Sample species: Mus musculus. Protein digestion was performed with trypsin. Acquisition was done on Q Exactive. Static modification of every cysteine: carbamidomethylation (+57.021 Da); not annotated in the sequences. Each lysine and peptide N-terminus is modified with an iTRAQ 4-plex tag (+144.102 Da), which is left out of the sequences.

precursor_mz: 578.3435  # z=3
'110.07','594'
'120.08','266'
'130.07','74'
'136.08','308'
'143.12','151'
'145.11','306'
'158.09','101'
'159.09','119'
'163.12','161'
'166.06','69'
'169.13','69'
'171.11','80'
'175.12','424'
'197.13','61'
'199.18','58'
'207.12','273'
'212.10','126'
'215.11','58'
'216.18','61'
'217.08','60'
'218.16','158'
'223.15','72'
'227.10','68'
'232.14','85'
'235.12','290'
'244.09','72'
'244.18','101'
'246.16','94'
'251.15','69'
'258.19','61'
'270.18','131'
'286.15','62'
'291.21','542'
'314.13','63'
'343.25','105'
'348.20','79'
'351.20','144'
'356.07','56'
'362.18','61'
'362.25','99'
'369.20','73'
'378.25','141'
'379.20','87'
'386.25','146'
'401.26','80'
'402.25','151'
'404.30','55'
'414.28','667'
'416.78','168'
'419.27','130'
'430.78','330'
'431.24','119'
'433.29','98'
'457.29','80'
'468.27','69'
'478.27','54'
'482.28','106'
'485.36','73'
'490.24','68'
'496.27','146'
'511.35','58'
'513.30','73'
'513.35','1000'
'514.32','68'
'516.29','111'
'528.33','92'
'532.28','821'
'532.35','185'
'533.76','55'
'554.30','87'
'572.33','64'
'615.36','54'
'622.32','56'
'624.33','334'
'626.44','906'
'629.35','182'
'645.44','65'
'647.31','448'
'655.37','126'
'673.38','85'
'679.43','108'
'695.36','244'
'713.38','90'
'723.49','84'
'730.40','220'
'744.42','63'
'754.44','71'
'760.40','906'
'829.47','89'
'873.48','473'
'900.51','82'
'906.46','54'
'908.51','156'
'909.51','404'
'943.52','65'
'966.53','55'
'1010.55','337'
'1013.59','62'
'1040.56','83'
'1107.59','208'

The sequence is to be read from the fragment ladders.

Since the precursor at m/z 578.3435 has charge 3+, its neutral mass is 1732.009 Da.

y series read C-terminus first; origin at water plus a proton (19.018):
y1 175.12: +156.10 = R
y2 232.14: +57.02 = G
y ion 431.24: +199.10 = a gap that could be A + Q
y ion 532.28: +101.04 = T
y ion 647.31: +115.03 = D
y ion 760.40: +113.09 = L/I
y ion 873.48: +113.08 = L/I
y ion 1010.55: +137.07 = H
y ion 1107.59: +97.04 = P
What is left from the last y ion to MH+: 625.43 = a stretch that the mass alone does not identify

b series, read from the N-terminus, starting from a proton (1.007):
b1 244.18: +243.17 = V with the terminal +144.10
b2 343.25: +99.07 = V
b3 414.28: +71.03 = A
b4 513.35: +99.07 = V
b5 626.44: +113.09 = L/I
b6 723.49: +97.05 = P

Together the steps give VVAVLPHLLDT[199.10 Da]GR, with each open stretch written as its mass. L is written for L/I.

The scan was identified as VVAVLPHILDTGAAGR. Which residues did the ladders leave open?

199.10 = GAA (calculated 199.096)
The peptide's calculated mass is 1732.012 Da.

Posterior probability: 99%
Matched peaks:
m/z 513.35: b4
m/z 626.44: b5
m/z 760.40: y8
m/z 532.28: y6
m/z 414.28: b3
m/z 110.07: imm(H)
m/z 873.48: y9
m/z 647.31: y7
m/z 175.12: y1
m/z 1010.55: y10
m/z 430.78: b7 2+
m/z 145.11: whole tag
m/z 235.12: internal-PH
m/z 207.12: internal-PH-CO
m/z 1107.59: y11
m/z 143.12: internal-VA-CO
m/z 270.18: internal-VAV
m/z 431.24: y5
m/z 343.25: b2
m/z 158.09: y1-NH3
m/z 244.18: b1
m/z 554.30: y11 2+
m/z 232.14: y2
m/z 723.49: b6
m/z 171.11: internal-VA
m/z 348.20: internal-LPH
m/z 485.36: a4
m/z 223.15: internal-HI-CO
m/z 251.15: internal-HI
m/z 286.15: y3-NH3
m/z 216.18: a1
m/z 217.08: internal-DT
m/z 215.11: y2-NH3